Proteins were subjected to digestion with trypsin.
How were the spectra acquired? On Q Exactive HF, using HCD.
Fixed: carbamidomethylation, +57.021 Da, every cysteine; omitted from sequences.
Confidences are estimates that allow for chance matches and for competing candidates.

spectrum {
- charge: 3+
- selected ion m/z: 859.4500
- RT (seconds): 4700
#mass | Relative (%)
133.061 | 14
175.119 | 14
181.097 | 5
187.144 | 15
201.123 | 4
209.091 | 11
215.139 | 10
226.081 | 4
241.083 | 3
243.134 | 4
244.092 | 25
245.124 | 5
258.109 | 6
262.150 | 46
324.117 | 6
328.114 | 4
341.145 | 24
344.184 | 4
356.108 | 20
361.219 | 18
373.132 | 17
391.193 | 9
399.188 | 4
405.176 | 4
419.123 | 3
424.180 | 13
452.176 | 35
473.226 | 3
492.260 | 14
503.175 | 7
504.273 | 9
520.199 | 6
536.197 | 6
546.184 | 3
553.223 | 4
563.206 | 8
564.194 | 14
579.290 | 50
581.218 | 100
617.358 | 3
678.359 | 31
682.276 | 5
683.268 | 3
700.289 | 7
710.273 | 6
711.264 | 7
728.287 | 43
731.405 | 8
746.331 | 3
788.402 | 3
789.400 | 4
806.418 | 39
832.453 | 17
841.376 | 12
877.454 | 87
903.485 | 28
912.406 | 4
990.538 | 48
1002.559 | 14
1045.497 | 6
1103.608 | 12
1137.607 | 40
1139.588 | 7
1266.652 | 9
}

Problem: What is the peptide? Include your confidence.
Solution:
1. TLEECLLEGLSDLTVATNLIESR, probability 0.90

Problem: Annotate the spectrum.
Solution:
y1 175.119
y2 262.150
y3 391.193
y4 504.273
y5 617.358
y6 731.405
y7 832.453
y8 903.485
y9 1002.559
y10 1103.608
b2 215.139
b3 344.184
b4 473.226
b6 746.331
b9 1045.497
y2-NH3 245.124
a2 187.144
int EEC 419.123

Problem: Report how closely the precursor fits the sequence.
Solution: theoretical_mz=859.4423; error=+8.9 ppm.

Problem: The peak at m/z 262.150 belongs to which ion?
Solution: The signal at m/z 262.150 is annotated y2: the last 2 residues (SR), charge 1+.

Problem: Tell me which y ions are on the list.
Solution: y1, y2, y3, y4, y5, y6, y7, y8, y9 and y10.

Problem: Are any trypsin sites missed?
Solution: Missed cleavages: none.